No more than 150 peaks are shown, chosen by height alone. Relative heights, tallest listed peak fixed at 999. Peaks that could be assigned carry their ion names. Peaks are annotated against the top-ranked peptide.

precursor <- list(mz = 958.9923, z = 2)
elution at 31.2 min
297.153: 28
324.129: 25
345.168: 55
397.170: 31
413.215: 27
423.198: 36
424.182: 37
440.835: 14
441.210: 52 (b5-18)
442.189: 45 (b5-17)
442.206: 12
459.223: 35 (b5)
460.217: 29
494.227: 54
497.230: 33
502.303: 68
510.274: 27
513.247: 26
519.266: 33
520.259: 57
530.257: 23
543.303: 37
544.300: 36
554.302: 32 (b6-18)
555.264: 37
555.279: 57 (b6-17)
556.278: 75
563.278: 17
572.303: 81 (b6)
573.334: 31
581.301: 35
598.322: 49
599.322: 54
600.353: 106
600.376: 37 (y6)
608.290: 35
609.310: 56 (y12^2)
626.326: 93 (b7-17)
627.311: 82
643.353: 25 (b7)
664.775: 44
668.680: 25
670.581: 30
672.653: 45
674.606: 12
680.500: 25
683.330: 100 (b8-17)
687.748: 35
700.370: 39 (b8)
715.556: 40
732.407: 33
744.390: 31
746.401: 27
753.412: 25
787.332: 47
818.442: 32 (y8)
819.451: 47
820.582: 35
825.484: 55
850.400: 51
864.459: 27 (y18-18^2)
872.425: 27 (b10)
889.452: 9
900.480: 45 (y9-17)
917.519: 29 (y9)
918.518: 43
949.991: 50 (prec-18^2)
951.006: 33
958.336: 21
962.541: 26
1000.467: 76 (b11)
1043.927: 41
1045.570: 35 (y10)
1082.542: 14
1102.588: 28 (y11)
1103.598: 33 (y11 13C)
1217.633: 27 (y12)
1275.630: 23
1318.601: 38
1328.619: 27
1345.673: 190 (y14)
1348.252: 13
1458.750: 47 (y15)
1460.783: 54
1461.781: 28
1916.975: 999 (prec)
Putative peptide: NGSTVIAGDGQVSMGPTVVK
Conf.: 90%
Other contenders: nothing close
Modified residues: none
Theoretical neutral mass: 1915.9673 Da
Error: +1.4 ppm
Backbone bonds with an ion: 9 of 19
Protein match: ATP-dependent protease subunit HslV (hslV, Q9A239)
Precursor neutral mass: 1915.970 Da

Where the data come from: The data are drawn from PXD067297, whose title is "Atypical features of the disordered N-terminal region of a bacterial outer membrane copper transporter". The sample was obtained from Caulobacter vibrioides NA1000. Sample details: strain: NA1000; medium: PYE. Enzyme used for proteolysis: trypsin. MS/MS acquired on timsTOF Pro.